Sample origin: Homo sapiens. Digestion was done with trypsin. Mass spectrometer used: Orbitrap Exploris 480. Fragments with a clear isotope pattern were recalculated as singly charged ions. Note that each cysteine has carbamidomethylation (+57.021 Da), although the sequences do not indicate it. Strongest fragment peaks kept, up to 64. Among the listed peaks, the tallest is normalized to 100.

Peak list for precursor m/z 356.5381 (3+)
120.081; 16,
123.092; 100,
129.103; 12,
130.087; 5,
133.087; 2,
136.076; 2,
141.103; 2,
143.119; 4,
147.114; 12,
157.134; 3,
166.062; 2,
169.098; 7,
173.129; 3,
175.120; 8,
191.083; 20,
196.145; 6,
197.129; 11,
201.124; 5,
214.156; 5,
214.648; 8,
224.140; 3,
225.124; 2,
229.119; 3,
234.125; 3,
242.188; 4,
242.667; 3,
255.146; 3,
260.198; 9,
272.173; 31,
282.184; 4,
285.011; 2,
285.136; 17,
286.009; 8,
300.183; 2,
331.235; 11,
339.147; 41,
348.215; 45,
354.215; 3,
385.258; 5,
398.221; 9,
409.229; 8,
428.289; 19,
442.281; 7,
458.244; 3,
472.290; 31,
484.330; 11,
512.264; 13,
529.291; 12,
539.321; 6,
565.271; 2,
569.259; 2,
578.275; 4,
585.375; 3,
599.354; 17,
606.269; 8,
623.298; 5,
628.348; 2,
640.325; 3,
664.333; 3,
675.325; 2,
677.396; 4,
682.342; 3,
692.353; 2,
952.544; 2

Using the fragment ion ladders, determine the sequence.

The neutral mass of the precursor (m/z 356.5381, 3+) is 1066.592 Da.

y series, C-terminal end first, starting from the mass of water plus a proton (19.018):
y1 147.114: +128.096 = K
y2 260.198: +113.084 = L/I
y3 331.235: +71.037 = A
y4 428.289: +97.054 = P
MH+ - last y ion: 639.31 = a stretch that the mass alone does not identify

b ladder as read from the N-terminus, with a proton (1.007) as the base:
b2 285.136: +284.129 = a gap that fits F + H (order open)
b3 398.221: +113.085 = L/I
b4 512.264: +114.043 = N
b5 640.325: +128.061 = Q

Together the steps give (284.129 Da)LNQPALK, with each open stretch written as its mass. Any L could be I.

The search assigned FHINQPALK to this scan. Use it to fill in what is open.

The gap of 284.129 is FH, calculated 284.127.
The peptide's calculated mass is 1066.592 Da.

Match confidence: 0.99
Matched peaks: 120.081 = imm. F; 129.103 = y1-H2O; 130.087 = y1-NH3; 147.114 = y1; 214.648 = y4^2+; 242.188 = y2-H2O; 260.198 = y2; 282.184 = int PAL; 285.136 = b2; 331.235 = y3; 398.221 = b3; 428.289 = y4; 512.264 = b4; 539.321 = y5-NH3; 623.298 = b5-NH3; 640.325 = b5